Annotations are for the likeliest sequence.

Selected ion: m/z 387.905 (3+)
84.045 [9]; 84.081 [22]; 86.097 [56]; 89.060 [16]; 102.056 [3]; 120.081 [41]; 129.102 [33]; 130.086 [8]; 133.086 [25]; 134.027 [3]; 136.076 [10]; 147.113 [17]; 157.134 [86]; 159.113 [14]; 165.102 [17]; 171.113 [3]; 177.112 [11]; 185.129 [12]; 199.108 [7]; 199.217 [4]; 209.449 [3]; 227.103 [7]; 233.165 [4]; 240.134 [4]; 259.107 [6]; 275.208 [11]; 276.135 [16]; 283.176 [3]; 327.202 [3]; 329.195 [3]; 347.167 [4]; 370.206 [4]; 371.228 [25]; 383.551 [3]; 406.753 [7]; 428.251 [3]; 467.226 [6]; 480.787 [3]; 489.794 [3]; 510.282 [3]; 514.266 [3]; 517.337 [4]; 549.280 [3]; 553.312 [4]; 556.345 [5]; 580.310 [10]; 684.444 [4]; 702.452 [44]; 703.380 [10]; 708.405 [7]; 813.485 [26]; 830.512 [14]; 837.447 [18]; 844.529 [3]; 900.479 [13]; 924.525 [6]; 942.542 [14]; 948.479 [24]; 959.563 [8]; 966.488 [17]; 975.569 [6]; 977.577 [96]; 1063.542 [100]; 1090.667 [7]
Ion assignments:
84.045  E-H2O immonium
84.081  K-NH3 immonium
86.097  L/I immonium
102.056  E immonium
120.081  F immonium
129.102  y1-H2O
130.086  y1-NH3
147.113  y1
157.134  a2
185.129  b2
275.208  y2
276.135  int FQ
371.228  int KLE
406.753  y7-H2O++
428.251  int GKLE
517.337  y4
684.444  y6-H2O
702.452  y6
813.485  y7-NH3
830.512  y7
959.563  y8-H2O
977.577  y8
1090.667  y9
Candidate sequences:
  AIFQGKLEKK, 0.99
Chemical formula: C54H92N14O14
Theoretical neutral mass: 1160.6917 Da
Matched intensity: 57%
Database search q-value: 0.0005
Neutral mass: 1160.693 Da
Looks chimeric with: TPEEKIREY, 3+, precursor 388.87. Ions: b2 199.108, y3 467.226, y4 580.310, y5 708.405, y6 837.447, y7 966.488, y8 1063.542

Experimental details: Sample organism: Homo sapiens. Sample details: material: lung tumor tissue; clinical group: non-small cell lung carcinoma; extract: MHC class I immunoprecipitation (W6/32), eluted peptides. Enzyme: none (no digestion step). Spectra were acquired on orbitrap.